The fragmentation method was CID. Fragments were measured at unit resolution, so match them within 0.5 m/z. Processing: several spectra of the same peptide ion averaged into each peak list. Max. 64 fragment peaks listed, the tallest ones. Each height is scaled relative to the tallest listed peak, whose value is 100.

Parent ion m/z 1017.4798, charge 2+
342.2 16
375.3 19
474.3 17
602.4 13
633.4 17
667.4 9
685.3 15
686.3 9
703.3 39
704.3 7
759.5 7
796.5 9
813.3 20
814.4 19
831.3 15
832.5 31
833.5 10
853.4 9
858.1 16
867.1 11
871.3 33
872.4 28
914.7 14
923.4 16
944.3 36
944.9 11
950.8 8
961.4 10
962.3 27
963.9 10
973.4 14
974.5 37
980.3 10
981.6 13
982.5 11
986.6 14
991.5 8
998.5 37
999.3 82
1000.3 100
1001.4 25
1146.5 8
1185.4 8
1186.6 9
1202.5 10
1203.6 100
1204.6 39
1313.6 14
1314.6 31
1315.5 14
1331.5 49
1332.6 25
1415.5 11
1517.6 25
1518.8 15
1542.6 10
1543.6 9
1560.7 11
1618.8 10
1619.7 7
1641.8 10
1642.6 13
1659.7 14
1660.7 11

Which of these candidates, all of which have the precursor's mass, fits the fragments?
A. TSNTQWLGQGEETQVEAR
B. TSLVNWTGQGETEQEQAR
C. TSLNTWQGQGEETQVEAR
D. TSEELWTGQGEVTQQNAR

C
A count of matched b and y ions gives 14 for A, 4 for B, 18 for C and 1 for D.

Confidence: almost certain, 99%
Annotation:
ion	m/z
y3	375.3
y4	474.3
y5 or y11++	602.4
b6-H2O or y6-H2O	685.3
y6 or b6	703.3
y13++	759.5
b7-H2O	813.3
b7	831.3
y7	832.5
y7 isotope	833.5
y15++	867.1
b8-NH3	871.3
y16++	923.4
y8-NH3	944.3
y8	961.4
b9-H2O	998.5
y10	1146.5
b11-NH3 or y11-H2O	1185.4
b11	1202.5
y11	1203.6
y11 isotope	1204.6
b12-H2O or y12-H2O	1313.6
b12-NH3 or y12-NH3	1314.6
y12 or b12	1331.5
b13-NH3	1415.5
y13	1517.6
b14-H2O	1542.6
b14	1560.7
y14	1618.8
y14 isotope	1619.7
b15-H2O	1641.8
b15-NH3	1642.6
b15	1659.7
b15 isotope	1660.7